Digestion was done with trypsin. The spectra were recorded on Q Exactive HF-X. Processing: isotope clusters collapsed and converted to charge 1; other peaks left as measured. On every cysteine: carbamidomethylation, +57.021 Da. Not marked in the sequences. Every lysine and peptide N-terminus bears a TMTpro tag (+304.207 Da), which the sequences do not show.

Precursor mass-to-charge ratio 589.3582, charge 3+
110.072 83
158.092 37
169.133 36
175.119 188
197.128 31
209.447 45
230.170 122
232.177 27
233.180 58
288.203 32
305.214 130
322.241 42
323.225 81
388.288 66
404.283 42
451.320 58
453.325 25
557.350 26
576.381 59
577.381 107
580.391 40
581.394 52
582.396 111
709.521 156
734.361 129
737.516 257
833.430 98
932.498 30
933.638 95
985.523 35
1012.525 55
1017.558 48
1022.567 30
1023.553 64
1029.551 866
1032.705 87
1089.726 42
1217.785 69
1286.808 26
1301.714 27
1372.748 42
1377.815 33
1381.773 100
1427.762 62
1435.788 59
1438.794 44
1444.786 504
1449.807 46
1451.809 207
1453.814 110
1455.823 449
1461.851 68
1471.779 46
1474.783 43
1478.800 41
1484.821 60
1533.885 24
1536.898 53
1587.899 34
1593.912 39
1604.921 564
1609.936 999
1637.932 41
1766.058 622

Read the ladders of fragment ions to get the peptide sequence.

At charge 3+, a precursor m/z of 589.3582 gives a neutral mass of 1765.053 Da.

y ions in order from the C-terminus, measured from water plus a proton (19.018):
y1 175.119: +156.101 = R
y2 288.203: +113.084 = L/I
y? 734.361: +446.158 = a gap (residues unknown)
y? 833.430: +99.069 = V
y? 932.498: +99.068 = V
y? 1029.551: +97.053 = P
Last y -> MH+ (whole peptide): 736.51 = K(+304.21) with the terminal +304.21

b series | from N-terminus | start H+ (1.007):
b1 737.516: +736.509 = K(+304.21) with the terminal +304.21
b3 933.638: +196.122 = a mass that would fit P + V
b4 1032.705: +99.067 = V
b5 1089.726: +57.021 = G
b6 1217.785: +128.059 = Q
b7 1377.815: +160.030 = C(+57.02)
Gap between the last b ion and the whole peptide (MH+, less water): 370.23 = a gap (residues unknown)

Between the cleavages of b 1377.815 and y 288.203, by the precursor mass: 101.05 = T

Match: KPVVGQCTIR, calculated mass 1765.053 Da. The steps do not tell L from I, so the letters chosen there are not shown by the ladders.

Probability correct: 99%
Annotated peaks: 158.092 y1-NH3 | 175.119 y1 | 288.203 y2 | 305.214 tag ion | 709.521 a1 | 734.361 y6 | 737.516 b1 | 833.430 y7 | 932.498 y8 | 933.638 b3 | 1012.525 y9-NH3 | 1029.551 y9 | 1032.705 b4 | 1089.726 b5 | 1217.785 b6 | 1377.815 b7 | 1766.058 precursor